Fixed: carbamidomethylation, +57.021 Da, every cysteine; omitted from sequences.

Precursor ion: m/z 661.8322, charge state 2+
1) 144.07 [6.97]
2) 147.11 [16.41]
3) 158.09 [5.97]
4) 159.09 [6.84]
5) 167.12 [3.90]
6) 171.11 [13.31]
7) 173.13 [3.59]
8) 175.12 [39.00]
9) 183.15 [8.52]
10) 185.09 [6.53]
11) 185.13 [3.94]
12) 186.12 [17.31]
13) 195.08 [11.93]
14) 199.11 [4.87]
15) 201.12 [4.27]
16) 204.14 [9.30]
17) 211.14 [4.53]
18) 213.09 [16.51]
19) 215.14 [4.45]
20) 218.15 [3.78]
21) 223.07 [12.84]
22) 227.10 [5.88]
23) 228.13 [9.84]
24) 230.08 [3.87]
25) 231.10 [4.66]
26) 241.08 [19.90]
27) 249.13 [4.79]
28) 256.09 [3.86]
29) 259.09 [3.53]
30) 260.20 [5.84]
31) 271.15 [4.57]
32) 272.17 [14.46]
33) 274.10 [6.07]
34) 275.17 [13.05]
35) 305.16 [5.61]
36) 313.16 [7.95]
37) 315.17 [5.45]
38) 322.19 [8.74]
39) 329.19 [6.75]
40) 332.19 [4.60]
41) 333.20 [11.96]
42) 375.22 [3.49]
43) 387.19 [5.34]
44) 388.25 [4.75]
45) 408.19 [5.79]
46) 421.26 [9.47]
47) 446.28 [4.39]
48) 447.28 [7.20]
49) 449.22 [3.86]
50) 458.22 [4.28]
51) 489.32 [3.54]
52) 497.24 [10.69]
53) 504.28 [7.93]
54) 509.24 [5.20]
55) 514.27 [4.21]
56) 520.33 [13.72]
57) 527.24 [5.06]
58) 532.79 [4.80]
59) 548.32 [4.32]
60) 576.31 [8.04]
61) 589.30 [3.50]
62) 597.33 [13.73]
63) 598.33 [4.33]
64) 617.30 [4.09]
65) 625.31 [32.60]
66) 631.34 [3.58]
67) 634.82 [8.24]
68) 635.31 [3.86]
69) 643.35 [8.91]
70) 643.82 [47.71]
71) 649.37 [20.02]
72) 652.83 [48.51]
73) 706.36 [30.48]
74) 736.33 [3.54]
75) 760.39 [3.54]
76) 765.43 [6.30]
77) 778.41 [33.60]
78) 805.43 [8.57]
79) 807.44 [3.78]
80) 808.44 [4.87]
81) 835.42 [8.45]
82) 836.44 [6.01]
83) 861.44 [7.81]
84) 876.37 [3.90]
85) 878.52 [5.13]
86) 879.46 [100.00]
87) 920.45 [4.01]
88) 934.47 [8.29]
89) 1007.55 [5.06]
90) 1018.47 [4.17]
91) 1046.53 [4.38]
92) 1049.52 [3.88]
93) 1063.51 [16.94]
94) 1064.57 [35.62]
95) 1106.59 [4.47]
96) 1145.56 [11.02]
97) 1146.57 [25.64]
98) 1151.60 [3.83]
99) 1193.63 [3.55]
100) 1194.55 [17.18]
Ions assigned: 879.46: y7 | 652.83: parent-H2O^2 | 175.12: y1 | 1064.57: y9 | 778.41: y6 | 649.37: y5 | 241.08: b2-H2O | 520.33: y4 | 421.26: y3 | 322.19: y2 | 576.31: y10^2 | 504.28: y8^2 | 861.44: y7-H2O | 144.07: a1 | 158.09: y1-NH3 | 305.16: y2-NH3 | 527.24: b5-H2O | 1007.55: y8 | 532.79: y9^2 | 231.10: a2 | 1151.60: y10 | 760.39: y6-H2O | 259.09: b2
Sequences that fit:
* [+42.0106]-ESGKTEEVVFR | 85%
* something else | 15%
Calculated mass: 1321.6514 Da | Mass error: -1.2 ppm | Cleavages seen: 10 of 10 | Order not shown by the fragments: none

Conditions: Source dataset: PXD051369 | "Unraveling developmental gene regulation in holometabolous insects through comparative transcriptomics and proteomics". The sample analysed here came from Bombyx mori. Recorded for this sample: material: whole animal; time: pupa, day 3 post-pupation; stage: pupa. The protease used was trypsin. The instrument was Orbitrap Exploris 480, and the fragmentation method was HCD.